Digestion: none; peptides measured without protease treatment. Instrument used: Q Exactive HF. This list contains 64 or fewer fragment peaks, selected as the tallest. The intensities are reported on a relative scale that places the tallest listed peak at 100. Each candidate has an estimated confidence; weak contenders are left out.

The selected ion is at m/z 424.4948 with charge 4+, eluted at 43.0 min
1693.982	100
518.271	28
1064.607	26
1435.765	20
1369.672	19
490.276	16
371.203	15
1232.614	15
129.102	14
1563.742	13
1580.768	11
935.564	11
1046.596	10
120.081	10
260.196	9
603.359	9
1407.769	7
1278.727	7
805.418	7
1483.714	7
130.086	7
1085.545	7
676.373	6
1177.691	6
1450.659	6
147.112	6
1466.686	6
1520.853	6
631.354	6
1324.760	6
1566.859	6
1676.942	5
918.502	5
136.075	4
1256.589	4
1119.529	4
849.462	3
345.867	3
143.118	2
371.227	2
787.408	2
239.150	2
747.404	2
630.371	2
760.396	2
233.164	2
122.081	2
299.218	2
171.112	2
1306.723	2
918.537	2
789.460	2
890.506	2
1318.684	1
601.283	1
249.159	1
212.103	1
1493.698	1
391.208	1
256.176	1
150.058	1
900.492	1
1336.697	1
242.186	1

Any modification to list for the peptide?
No, there is none to report.

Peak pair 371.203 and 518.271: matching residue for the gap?
Between the peaks lies a gap of 147.068, matching phenylalanine (F), for which the residue mass is 147.068.

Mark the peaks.
ion	m/z
y1	147.112
y2	260.196
y7	935.564
y8	1064.607
y9	1177.691
y10	1324.760
b2	256.176
b3	371.203
b4	518.271
b5	631.354
b6	760.396
b10	1306.723
b11	1435.765
y1-H2O	129.102
y1-NH3	130.086
y2-H2O	242.186
y3-H2O	371.227
y6-H2O	789.460
y7-NH3	918.537
y8-H2O	1046.596
b2-NH3	239.150
b2-NH3^2+	120.081
a4	490.276
a5	603.359
a10	1278.727
a11	1407.769
imm Y	136.075

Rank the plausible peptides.
#1 VRDFIEKRYVELK: secure

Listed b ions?
b2, b3, b4, b5, b6, b10 and b11.

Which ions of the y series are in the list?
y1, y2, y7, y8, y9 and y10.

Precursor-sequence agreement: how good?
Using the theoretical m/z of 424.4952, one obtains an error of -0.9 ppm.

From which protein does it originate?
NADH dehydrogenase [ubiquinone] 1 alpha subcomplex subunit 2 (NDUFA2, O43678, Homo sapiens), residues 33 to 45.